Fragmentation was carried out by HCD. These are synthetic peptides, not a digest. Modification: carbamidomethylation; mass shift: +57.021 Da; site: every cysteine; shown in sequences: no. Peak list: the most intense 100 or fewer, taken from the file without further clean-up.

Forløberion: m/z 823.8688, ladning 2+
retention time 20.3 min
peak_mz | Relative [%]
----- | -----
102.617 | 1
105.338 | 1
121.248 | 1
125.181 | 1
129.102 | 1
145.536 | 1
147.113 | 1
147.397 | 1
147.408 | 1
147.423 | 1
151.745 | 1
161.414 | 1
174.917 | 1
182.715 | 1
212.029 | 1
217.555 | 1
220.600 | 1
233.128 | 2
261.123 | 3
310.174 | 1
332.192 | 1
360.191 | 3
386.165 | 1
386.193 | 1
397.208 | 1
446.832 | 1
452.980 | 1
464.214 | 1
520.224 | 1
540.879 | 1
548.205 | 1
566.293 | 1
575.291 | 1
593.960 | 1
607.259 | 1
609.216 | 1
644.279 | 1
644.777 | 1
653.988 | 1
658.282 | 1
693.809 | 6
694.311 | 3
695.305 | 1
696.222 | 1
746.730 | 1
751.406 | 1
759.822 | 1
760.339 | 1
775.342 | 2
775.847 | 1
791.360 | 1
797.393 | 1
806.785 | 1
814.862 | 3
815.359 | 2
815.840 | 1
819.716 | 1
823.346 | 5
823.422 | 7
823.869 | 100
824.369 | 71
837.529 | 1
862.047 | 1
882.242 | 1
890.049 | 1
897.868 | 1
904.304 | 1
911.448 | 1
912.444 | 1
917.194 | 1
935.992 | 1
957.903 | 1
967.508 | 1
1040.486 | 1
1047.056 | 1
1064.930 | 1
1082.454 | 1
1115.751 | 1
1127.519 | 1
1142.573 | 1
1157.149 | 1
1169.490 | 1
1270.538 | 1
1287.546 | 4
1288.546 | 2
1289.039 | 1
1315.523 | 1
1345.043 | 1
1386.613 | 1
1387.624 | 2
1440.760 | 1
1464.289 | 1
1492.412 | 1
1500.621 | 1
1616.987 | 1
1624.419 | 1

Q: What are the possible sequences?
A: PYVCSECGKSFGQK (99%)

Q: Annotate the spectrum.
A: 823.869 precursor^2 | 824.369 precursor^2 M+1 | 693.809 y12^2 | 1287.546 y11 | 694.311 y12^2 M+1 | 261.123 b2 | 814.862 precursor-18^2 | 360.191 b3 | 815.359 precursor-18^2 M+1 | 233.128 a2 | 1387.624 y12 M+1 | 775.342 y13^2 | 1288.546 y11 M+1 | 147.113 y1 | 1127.519 y10 | 1386.613 y12 | 775.847 y13^2 M+1 | 911.448 y8 | 520.224 b4 | 1040.486 y9 | 332.192 y3 | 566.293 y5 | 644.279 y11^2 | 1270.538 y11-17 | 751.406 y7 | 1500.621 b13 | 644.777 y11^2 M+1 | 129.102 y1-18 | 912.444 y8 M+1 | 658.282 b11^2 | 607.259 b5

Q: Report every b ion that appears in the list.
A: b2, b3, b4, b5, b11 and b13.

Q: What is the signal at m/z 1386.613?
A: The peak at m/z 1386.613 belongs to y12, i.e. the last 12 residues (VCSECGKSFGQK), charge 1+.

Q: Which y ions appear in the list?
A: y1, y3, y5, y7, y8, y9, y10, y11, y12 and y13.

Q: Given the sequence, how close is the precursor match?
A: Theory gives m/z 823.8687; the error is then +0.1 ppm.